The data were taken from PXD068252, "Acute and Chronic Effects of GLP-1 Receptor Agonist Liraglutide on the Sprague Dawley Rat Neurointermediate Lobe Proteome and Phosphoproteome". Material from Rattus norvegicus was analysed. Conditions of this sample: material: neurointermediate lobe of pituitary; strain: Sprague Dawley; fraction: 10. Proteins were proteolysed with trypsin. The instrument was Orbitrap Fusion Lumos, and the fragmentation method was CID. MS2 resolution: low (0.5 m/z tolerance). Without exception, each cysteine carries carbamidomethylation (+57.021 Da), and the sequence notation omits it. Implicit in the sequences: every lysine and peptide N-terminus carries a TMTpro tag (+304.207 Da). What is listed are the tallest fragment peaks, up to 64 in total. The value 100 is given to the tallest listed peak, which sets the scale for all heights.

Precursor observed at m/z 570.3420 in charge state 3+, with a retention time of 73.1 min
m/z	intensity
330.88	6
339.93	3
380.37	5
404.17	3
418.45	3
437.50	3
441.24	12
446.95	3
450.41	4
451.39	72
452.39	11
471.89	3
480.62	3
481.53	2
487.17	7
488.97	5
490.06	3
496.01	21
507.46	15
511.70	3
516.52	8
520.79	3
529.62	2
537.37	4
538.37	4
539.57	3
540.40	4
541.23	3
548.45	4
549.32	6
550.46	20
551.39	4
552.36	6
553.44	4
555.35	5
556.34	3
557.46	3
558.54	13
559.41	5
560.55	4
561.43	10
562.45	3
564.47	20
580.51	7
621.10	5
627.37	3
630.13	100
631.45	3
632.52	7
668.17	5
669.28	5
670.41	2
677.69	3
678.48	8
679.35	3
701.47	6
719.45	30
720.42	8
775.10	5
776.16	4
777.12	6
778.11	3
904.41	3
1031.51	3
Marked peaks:
  451.39 y1
  550.46 y2
  678.48 y3
  496.01 y7++
  418.45 b1
  632.52 b3
  719.45 b4
  516.52 b8++
  630.13 b10++
  701.47 b4-H2O
  507.46 b8-H2O++
  564.47 parent-H2O+++
  452.39 y1 13C
  551.39 y2 13C
  679.35 y3 13C
  720.42 b4 13C
Candidates, best first:
#1 IDVSPGSAQVK - 99%
Elemental formula: C63[13C]14H131N15[15N]4O23 | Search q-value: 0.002 | Precursor neutral mass: 1708.004 Da | Order not shown by the fragments: D2-V3, P5-A8